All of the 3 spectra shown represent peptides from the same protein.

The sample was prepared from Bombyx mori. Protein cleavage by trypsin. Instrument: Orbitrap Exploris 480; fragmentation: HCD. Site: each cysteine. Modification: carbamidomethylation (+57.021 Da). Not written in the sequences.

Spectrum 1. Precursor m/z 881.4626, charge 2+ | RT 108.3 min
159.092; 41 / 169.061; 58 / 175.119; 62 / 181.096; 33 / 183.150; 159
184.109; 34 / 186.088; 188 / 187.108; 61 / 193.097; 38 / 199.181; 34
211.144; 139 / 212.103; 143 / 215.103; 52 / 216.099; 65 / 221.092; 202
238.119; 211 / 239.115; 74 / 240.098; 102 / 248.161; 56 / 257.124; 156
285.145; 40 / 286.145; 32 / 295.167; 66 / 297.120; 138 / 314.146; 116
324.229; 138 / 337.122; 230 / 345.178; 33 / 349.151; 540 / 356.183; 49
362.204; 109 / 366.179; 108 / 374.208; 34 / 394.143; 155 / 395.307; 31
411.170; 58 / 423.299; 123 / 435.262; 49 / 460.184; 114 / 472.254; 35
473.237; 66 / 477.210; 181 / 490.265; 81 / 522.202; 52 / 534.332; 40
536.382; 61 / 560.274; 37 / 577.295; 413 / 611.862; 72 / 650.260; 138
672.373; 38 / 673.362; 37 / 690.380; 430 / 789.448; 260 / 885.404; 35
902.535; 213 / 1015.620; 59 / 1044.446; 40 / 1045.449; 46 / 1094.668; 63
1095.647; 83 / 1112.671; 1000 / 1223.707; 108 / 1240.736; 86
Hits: {"(ac)-MYGQQPILVLSQNTK": "confident"}
Peaks accounted for:
159.092; 41 = n/a / 169.061; 58 = n/a / 175.119; 62 = n/a / 181.096; 33 = n/a / 183.150; 159 = PI-CO internal
184.109; 34 = n/a / 186.088; 188 = GQ internal / 187.108; 61 = n/a / 193.097; 38 = YG-CO internal / 199.181; 34 = n/a
211.144; 139 = PI internal / 212.103; 143 = n/a / 215.103; 52 = n/a / 216.099; 65 = SQ internal / 221.092; 202 = YG internal
238.119; 211 = n/a / 239.115; 74 = n/a / 240.098; 102 = n/a / 248.161; 56 = y2 / 257.124; 156 = QQ internal
285.145; 40 = n/a / 286.145; 32 = n/a / 295.167; 66 = n/a / 297.120; 138 = n/a / 314.146; 116 = GQQ internal
324.229; 138 = PIL internal / 337.122; 230 = b2 / 345.178; 33 = y3-NH3 / 349.151; 540 = YGQ internal / 356.183; 49 = n/a
362.204; 109 = y3 / 366.179; 108 = n/a / 374.208; 34 = n/a / 394.143; 155 = b3 / 395.307; 31 = n/a
411.170; 58 = n/a / 423.299; 123 = PILV internal / 435.262; 49 = n/a / 460.184; 114 = n/a / 472.254; 35 = y4-H2O
473.237; 66 = y4-NH3 / 477.210; 181 = YGQQ internal / 490.265; 81 = y4 / 522.202; 52 = b4 / 534.332; 40 = n/a
536.382; 61 = PILVL internal / 560.274; 37 = y5-NH3 / 577.295; 413 = y5 / 611.862; 72 = y11-H2O^2 / 650.260; 138 = b5
672.373; 38 = y6-H2O / 673.362; 37 = y6-NH3 / 690.380; 430 = y6 / 789.448; 260 = y7 / 885.404; 35 = n/a
902.535; 213 = y8 / 1015.620; 59 = y9 / 1044.446; 40 = n/a / 1045.449; 46 = n/a / 1094.668; 63 = y10-H2O
1095.647; 83 = y10-NH3 / 1112.671; 1000 = y10 / 1223.707; 108 = y11-NH3 / 1240.736; 86 = y11

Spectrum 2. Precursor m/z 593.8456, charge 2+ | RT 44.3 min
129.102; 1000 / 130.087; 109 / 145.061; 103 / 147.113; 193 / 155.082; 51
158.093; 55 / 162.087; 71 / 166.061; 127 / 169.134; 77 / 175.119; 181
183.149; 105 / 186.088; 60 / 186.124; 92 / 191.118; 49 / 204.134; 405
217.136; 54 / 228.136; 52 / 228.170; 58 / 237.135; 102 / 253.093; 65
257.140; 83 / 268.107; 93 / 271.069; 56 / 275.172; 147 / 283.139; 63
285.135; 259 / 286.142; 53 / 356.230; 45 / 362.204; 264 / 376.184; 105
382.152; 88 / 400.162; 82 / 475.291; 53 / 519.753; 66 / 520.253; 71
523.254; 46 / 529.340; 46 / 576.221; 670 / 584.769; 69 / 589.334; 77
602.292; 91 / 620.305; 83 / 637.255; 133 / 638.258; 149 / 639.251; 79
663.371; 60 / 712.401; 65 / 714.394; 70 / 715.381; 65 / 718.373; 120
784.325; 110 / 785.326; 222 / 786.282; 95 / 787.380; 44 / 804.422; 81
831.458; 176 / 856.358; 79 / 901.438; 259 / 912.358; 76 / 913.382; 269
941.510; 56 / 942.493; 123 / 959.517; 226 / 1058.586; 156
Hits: {"KVQLENISAGK": "confident"}
Peaks accounted for:
129.102; 1000 = y1-H2O / 130.087; 109 = y1-NH3 / 145.061; 103 = n/a / 147.113; 193 = y1 / 155.082; 51 = n/a
158.093; 55 = n/a / 162.087; 71 = n/a / 166.061; 127 = n/a / 169.134; 77 = n/a / 175.119; 181 = n/a
183.149; 105 = n/a / 186.088; 60 = n/a / 186.124; 92 = y2-H2O / 191.118; 49 = n/a / 204.134; 405 = y2
217.136; 54 = n/a / 228.136; 52 = n/a / 228.170; 58 = b2 / 237.135; 102 = n/a / 253.093; 65 = n/a
257.140; 83 = n/a / 268.107; 93 = n/a / 271.069; 56 = n/a / 275.172; 147 = y3 / 283.139; 63 = n/a
285.135; 259 = n/a / 286.142; 53 = n/a / 356.230; 45 = b3 / 362.204; 264 = y4 / 376.184; 105 = n/a
382.152; 88 = n/a / 400.162; 82 = n/a / 475.291; 53 = y5 / 519.753; 66 = n/a / 520.253; 71 = n/a
523.254; 46 = n/a / 529.340; 46 = n/a / 576.221; 670 = n/a / 584.769; 69 = n/a / 589.334; 77 = y6
602.292; 91 = n/a / 620.305; 83 = n/a / 637.255; 133 = n/a / 638.258; 149 = n/a / 639.251; 79 = n/a
663.371; 60 = n/a / 712.401; 65 = b6 / 714.394; 70 = n/a / 715.381; 65 = n/a / 718.373; 120 = y7
784.325; 110 = n/a / 785.326; 222 = n/a / 786.282; 95 = n/a / 787.380; 44 = n/a / 804.422; 81 = n/a
831.458; 176 = y8 / 856.358; 79 = n/a / 901.438; 259 = n/a / 912.358; 76 = n/a / 913.382; 269 = n/a
941.510; 56 = y9-H2O / 942.493; 123 = y9-NH3 / 959.517; 226 = y9 / 1058.586; 156 = y10

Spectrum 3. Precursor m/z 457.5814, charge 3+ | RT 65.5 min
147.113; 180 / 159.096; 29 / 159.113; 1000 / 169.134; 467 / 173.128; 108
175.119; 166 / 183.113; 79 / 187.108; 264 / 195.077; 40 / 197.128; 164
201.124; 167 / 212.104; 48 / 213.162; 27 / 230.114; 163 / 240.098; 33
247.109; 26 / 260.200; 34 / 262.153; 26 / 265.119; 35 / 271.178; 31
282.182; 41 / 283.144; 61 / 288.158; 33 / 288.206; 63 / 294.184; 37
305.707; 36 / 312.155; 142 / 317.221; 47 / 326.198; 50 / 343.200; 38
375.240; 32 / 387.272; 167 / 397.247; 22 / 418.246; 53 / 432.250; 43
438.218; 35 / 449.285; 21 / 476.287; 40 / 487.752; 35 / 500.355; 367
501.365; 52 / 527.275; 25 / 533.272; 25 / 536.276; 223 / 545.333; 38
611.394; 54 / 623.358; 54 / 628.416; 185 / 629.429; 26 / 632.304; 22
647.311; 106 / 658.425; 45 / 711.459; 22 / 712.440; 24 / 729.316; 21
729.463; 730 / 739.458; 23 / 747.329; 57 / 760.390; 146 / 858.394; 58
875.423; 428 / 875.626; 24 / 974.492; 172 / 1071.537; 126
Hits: {"ISVPVDLNDRDK": "confident"}
Peaks accounted for:
147.113; 180 = y1 / 159.096; 29 = n/a / 159.113; 1000 = n/a / 169.134; 467 = n/a / 173.128; 108 = a2
175.119; 166 = n/a / 183.113; 79 = b2-H2O / 187.108; 264 = n/a / 195.077; 40 = n/a / 197.128; 164 = n/a
201.124; 167 = b2 / 212.104; 48 = n/a / 213.162; 27 = n/a / 230.114; 163 = n/a / 240.098; 33 = n/a
247.109; 26 = n/a / 260.200; 34 = n/a / 262.153; 26 = n/a / 265.119; 35 = n/a / 271.178; 31 = n/a
282.182; 41 = b3-H2O / 283.144; 61 = n/a / 288.158; 33 = n/a / 288.206; 63 = n/a / 294.184; 37 = n/a
305.707; 36 = n/a / 312.155; 142 = PVD internal / 317.221; 47 = n/a / 326.198; 50 = n/a / 343.200; 38 = n/a
375.240; 32 = n/a / 387.272; 167 = n/a / 397.247; 22 = b4 / 418.246; 53 = y3 / 432.250; 43 = n/a
438.218; 35 = y7^2 / 449.285; 21 = n/a / 476.287; 40 = n/a / 487.752; 35 = y8^2 / 500.355; 367 = n/a
501.365; 52 = n/a / 527.275; 25 = y9-H2O^2 / 533.272; 25 = y4 / 536.276; 223 = y9^2 / 545.333; 38 = n/a
611.394; 54 = n/a / 623.358; 54 = n/a / 628.416; 185 = n/a / 629.429; 26 = n/a / 632.304; 22 = n/a
647.311; 106 = y5 / 658.425; 45 = n/a / 711.459; 22 = n/a / 712.440; 24 = n/a / 729.316; 21 = n/a
729.463; 730 = n/a / 739.458; 23 = n/a / 747.329; 57 = n/a / 760.390; 146 = y6 / 858.394; 58 = y7-NH3
875.423; 428 = y7 / 875.626; 24 = n/a / 974.492; 172 = y8 / 1071.537; 126 = y9
Further peaks fit a co-eluting peptide: SVTQIVLR [z=2] - 175.119 (y1) | 187.108 (b2) | 288.158 (b3) | 288.206 (y2) | 387.272 (y3) | 500.355 (y4) | 628.416 (y5) | 729.463 (y6)

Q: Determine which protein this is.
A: T-complex protein 1 subunit gamma (101744569, A0A8R1WM51).

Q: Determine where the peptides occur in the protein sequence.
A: MYGQQPILVLSQNTK (1-15), KVQLENISAGK (21-31), ISVPVDLNDRDK (141-152).

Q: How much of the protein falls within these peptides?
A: They account for 38 of the protein's 540 residues (7%).